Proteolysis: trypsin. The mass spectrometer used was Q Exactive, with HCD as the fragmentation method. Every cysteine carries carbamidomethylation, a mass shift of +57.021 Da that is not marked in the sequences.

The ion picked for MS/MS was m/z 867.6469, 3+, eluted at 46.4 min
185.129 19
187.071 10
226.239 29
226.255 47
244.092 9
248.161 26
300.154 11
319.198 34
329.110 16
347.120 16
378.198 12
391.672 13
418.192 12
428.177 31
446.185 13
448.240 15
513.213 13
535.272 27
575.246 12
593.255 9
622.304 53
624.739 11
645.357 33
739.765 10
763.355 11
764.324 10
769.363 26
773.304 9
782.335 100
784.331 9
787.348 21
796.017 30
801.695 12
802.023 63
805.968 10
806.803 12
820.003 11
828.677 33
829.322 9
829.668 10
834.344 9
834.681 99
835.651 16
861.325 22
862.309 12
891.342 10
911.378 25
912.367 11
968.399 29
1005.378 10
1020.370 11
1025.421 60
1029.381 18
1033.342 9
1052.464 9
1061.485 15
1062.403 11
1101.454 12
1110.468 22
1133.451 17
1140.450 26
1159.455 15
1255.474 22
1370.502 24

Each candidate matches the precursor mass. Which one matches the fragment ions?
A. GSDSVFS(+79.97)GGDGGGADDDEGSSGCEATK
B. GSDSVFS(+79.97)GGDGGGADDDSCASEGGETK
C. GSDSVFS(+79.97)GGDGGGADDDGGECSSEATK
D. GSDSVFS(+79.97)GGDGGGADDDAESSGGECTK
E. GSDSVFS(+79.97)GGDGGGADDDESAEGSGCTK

C; GSDSVFS(+79.97)GGDGGGADDDGGECSSEATK. The b and y ion matches total 12 for A, 10 for B, 18 for C, 10 for D and 10 for E.

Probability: 99%
Peak annotations: int(AD) = 187.07; int(GAD) = 244.09; y2 = 248.16; y3 = 319.20; b4-H2O = 329.11; b4 = 347.12; y7 2+ = 391.67; a5 = 418.19; b5-H2O = 428.18; b5 = 446.19; y4 = 448.24; y10 2+ = 513.21; y5 = 535.27; b6-H2O = 575.25; b6 = 593.26; y6 = 622.30; y7-H2O = 764.32; y7 = 782.34; y17 2+ = 806.80; b10-H3PO4 = 891.34; y8 = 911.38; y9 = 968.40; y10 = 1025.42; y22-H3PO4 2+ = 1029.38; b13-H3PO4 = 1062.40; b14-H3PO4 = 1133.45; y11 = 1140.45; y12 = 1255.47; y13 = 1370.50